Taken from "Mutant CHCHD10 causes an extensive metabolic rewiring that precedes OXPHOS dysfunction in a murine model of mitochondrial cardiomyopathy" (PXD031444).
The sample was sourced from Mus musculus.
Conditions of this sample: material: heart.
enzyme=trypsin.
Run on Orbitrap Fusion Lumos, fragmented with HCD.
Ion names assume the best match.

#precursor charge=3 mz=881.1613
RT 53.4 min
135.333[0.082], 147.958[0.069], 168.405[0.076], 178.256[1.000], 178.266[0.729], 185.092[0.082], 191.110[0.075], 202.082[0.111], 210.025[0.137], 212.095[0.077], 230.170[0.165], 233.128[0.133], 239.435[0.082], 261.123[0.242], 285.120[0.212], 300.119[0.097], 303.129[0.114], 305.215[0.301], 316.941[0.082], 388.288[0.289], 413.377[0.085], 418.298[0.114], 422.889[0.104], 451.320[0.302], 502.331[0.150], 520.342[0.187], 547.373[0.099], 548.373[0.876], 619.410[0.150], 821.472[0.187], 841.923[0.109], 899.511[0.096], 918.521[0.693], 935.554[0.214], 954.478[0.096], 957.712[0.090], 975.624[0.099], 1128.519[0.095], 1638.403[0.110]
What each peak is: 202.082 is b2+ | 285.120 is b3-H2O+ | 300.119 is int PSD | 303.129 is b3+ | 305.215 is cleaved tag | 451.320 is y1+ | 548.373 is y2+ | 619.410 is y3+ | 821.472 is y5+ | 918.521 is y6+ | 935.554 is b6+
Candidate sequences:
1. SNTISK[+304.2071]PYISNTLPSDAPK[+304.2071]: 90%
Modified residues: a TMTpro tag on K6 and a TMTpro tag on K19 | Formula: C105[13C]14H195N25[15N]4O37 | Calculated mass: 2640.4620 Da | Precursor error: +0.0 ppm | Intensity explained: 41% | Bond coverage: 8 of 18 | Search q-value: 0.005 | Taxon: Mus musculus | Measured neutral mass: 2640.462 Da